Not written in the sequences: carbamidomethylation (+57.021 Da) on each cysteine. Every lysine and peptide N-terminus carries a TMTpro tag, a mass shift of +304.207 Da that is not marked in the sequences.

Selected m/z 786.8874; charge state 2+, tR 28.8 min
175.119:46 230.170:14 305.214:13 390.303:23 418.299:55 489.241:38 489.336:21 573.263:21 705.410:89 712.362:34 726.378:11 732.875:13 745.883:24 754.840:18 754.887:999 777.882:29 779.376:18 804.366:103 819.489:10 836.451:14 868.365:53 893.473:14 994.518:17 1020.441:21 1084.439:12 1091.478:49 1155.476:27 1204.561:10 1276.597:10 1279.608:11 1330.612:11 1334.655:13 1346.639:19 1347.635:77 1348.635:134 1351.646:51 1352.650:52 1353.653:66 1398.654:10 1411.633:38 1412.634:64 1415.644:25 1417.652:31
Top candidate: LATDMGTM(+15.99)QER
Conf.: 0.99
Mods: oxidation on M8 | Monoisotopic mass: 1571.7608 Da | Precursor error: -0.4 ppm | Matched intensity: 67% | Precursor neutral mass: 1571.760 Da | Termini: one end was not made by the enzyme
Assigned peaks: 175.12 [y1] | 868.37 [y7] | 1084.44 [y9] | 1155.48 [y10] | 418.30 [b1] | 489.34 [b2] | 705.41 [b4] | 836.45 [b5] | 893.47 [b6] | 994.52 [b7] | 1398.65 [b10] | 804.37 [y7-CH4SO] | 1020.44 [y9-CH4SO] | 1091.48 [y10-CH4SO] | 1334.66 [b10-CH4SO] | 390.30 [a1] | 754.89 [p-CH4SO^2] | 777.88 [p-H2O^2] | 305.21 [tag ion]

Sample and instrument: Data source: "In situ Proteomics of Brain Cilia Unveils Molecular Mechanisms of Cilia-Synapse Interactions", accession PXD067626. Sample origin: Mus musculus. Sample conditions: extract: streptavidin-enriched biotinylated proteins; fraction: fraction 4. Cleavage enzyme: trypsin. Peptide fragmentation: HCD.